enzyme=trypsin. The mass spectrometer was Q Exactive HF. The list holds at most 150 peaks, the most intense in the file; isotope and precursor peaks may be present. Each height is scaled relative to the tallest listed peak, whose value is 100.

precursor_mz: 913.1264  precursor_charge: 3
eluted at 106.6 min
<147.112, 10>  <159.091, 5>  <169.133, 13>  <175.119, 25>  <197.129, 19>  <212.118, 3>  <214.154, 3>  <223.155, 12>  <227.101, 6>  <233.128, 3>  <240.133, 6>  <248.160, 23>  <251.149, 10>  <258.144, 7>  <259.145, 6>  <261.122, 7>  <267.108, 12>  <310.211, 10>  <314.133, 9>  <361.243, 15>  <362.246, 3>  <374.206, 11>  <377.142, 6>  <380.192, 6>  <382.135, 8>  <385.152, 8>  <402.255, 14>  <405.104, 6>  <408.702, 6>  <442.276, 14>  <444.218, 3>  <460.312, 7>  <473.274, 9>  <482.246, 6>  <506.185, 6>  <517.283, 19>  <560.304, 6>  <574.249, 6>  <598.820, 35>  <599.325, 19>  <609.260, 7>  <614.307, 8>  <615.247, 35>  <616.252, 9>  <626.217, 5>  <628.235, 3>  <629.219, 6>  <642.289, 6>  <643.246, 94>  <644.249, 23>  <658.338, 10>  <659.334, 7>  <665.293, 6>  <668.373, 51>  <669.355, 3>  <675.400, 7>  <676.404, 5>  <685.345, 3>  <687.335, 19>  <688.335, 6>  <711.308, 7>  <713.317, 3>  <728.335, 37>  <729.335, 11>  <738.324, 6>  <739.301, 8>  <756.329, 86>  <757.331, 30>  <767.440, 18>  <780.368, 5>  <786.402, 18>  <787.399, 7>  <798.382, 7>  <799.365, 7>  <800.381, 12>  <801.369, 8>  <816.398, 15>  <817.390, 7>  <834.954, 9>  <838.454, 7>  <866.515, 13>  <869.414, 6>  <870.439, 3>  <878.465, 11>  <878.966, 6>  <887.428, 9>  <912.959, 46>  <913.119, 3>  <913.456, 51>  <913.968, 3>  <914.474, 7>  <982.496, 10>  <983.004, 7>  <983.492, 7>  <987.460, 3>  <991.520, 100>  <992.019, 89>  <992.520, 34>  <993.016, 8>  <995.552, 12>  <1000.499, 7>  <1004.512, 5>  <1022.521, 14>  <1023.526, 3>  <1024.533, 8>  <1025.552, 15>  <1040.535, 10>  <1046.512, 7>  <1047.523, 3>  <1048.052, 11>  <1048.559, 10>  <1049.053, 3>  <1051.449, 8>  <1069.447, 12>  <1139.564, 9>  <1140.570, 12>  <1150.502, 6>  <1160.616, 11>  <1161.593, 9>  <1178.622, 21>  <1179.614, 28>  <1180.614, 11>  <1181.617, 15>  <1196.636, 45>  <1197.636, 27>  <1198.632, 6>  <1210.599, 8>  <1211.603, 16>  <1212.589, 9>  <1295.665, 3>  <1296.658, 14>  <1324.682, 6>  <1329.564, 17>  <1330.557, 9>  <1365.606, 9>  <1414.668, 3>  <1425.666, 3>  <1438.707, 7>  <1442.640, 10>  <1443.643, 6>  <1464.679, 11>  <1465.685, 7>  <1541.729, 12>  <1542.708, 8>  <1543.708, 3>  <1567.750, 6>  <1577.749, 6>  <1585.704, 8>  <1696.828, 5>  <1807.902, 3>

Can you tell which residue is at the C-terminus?
The residue is arginine (R).

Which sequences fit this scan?
FNDEHIPESPYLVPVIAPSDDARR
Estimated confidence: 99%

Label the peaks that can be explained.
y18^2 = 991.520, b5 = 643.246, y18^2 isotope = 992.019, b6 = 756.329, y11 = 1196.636, a6 = 728.335, a5 = 615.247, y11^2 = 598.820, y18^2 2nd isotope = 992.520, b6 isotope = 757.331, y11-NH3 = 1179.614, y11 isotope = 1197.636, y1 = 175.119, b5 isotope = 644.249, y11-H2O = 1178.622, int. VP = 197.129, y4 = 517.283, y11^2 isotope = 599.325, int. PESPYL = 687.335, b11 = 1329.564, y7 = 816.398, y11-NH3 2nd isotope = 1181.617, y3 = 402.255, int. VP-CO = 169.133, int. EH = 267.108, b9 = 1069.447, b13 = 1541.729, int. HI-CO = 223.155, y11-NH3 isotope = 1180.614, int. PYL = 374.206, y16^2 = 878.465, a6 isotope = 729.335, y19^2 = 1048.052, y19^2 isotope = 1048.559, b12 = 1442.640, y9-H2O = 982.496, int. HI = 251.149, int. LVP = 310.211, int. PES = 314.133, b11 isotope = 1330.557, int. PYLV = 473.274, a5 isotope = 616.252, y15^2 = 834.954, y8 = 887.428, int. DEH = 382.135, y18^2 3rd isotope = 993.016, b6-NH3 = 739.301, y5-H2O = 614.307, b9-H2O = 1051.449, y9 = 1000.499, y9-H2O isotope = 983.492, int. PY = 261.122, y7-NH3 = 799.365, y7-H2O = 798.382, int. PESPY = 574.249, y11 2nd isotope = 1198.632, int. PESPYL isotope = 688.335, y16^2 isotope = 878.966, b3 = 377.142, b15^2 = 869.414, y7^2 = 408.702, b12 isotope = 1443.643, int. EHI = 380.192, b4 = 506.185, int. PE = 227.101, b11^2 = 665.293, b6-H2O = 738.324, b5-NH3 = 626.217, y19^2 2nd isotope = 1049.053, y8^2 = 444.218, b12-NH3^2 = 713.317, y23^2 = 1295.665, prec^3 = 913.119, int. PY-CO = 233.128

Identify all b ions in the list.
b3, b4, b5, b6, b9, b11, b12, b13 and b15.

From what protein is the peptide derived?
Filamin-B (FLNB, O75369), residues 2266 to 2289.